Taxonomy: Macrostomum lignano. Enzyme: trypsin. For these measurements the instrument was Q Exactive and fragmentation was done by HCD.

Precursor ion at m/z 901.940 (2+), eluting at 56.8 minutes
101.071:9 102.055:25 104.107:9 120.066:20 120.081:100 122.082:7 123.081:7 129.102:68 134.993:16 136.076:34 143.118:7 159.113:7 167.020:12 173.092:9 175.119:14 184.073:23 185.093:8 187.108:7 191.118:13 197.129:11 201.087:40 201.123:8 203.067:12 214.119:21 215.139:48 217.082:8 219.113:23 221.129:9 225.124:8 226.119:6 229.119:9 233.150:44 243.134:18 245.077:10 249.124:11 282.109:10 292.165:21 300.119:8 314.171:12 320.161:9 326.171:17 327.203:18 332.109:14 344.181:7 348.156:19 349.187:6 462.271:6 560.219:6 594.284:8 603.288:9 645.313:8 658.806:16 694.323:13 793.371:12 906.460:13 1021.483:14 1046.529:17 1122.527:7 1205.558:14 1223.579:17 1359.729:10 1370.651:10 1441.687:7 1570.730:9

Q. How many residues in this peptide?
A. It has 16 residues.

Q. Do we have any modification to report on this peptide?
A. No modifications to list.

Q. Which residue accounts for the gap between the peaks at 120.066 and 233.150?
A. Gap: 113.084 | Match: leucine or isoleucine (L/I) | Residue mass: 113.084

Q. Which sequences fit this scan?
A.
#1 YKGISDELDTTFAELT (prob. 99%)

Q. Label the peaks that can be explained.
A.
102.055,y1-H2O
120.066,y1
120.081,F immonium
136.076,Y immonium
173.092,int AE-CO
191.118,int FA-CO
201.087,int AE
201.123,int IS
203.067,int SD
215.139,y2-H2O
217.082,int DT
219.113,int FA
221.129,int TF-CO
225.124,int EL-H2O
229.119,int LD
233.150,y2
243.134,int EL
245.077,int DE
249.124,int TF
292.165,b2
314.171,int AEL
320.161,int TFA
332.109,int SDE
344.181,y3-H2O
348.156,int FAE
349.187,b3
462.271,b4
603.288,b11-H2O²⁺
793.371,b7
906.460,b8
1021.483,b9
1122.527,b10
1205.558,b11-H2O
1223.579,b11
1370.651,b12
1441.687,b13
1570.730,b14

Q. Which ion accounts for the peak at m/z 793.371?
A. The ion b7 gives the peak at m/z 793.371; it corresponds to the first 7 residues (YKGISDE), charge 1+.

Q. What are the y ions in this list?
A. y1 and y2.

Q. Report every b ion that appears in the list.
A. b2, b3, b4, b7, b8, b9, b10, b11, b12, b13 and b14.

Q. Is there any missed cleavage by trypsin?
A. 1; cleavage was missed after K2.